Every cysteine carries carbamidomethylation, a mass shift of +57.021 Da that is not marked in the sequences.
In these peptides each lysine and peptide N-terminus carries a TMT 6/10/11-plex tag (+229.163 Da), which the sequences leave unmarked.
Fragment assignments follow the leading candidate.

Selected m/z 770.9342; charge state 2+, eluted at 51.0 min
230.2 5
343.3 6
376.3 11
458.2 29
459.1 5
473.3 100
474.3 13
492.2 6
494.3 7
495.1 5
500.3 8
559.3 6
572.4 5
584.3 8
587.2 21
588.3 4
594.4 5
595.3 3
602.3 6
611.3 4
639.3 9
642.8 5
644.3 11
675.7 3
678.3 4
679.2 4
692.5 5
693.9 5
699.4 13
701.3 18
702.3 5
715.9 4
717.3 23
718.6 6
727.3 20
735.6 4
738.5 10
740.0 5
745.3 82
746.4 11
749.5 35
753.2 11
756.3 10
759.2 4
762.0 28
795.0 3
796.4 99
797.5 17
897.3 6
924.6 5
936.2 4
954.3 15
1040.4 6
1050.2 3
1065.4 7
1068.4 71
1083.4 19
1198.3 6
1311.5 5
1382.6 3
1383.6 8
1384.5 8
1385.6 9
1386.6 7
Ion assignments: 376.3 [y1 +K]; 473.3 [y2 +P]; 602.3 [y3 +E]; 699.4 [y4 +P]; 796.4 [y5 +P]; 954.3 [y7 +GT]; 1083.4 [y8 +E]; 343.3 [b1 +L]; 458.2 [b2 +D]; 587.2 [b3 +E]; 644.3 [b4 +G]; 745.3 [b5 +T]; 1068.4 [b8 +PPE]; 584.3 [y3-H2O]; 1065.4 [y8-H2O]; 727.3 [b5-H2O]; 559.3 [a3]; 717.3 [a5]; 1040.4 [a8]; 762.0 [p-H2O^2+]; 459.1 [b2 iso1]; 474.3 [y2 iso1]; 588.3 [b3 iso1]; 746.4 [b5 iso1]; 797.5 [y5 iso1]
Ranked matches:
1. LDEGTPPEPK (prob. 0.99)
Precursor mass error: -0.8 ppm | Matched intensity: 71% | Bonds covered: 9 of 9 | Order not shown by the fragments: none

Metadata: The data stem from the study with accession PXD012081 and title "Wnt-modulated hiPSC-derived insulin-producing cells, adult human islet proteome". Organism: Homo sapiens. The proteins underwent trypsin digestion. Mass spectrometer Orbitrap Fusion, fragmentation CID. The fragment scans are low resolution (about ±0.5 m/z).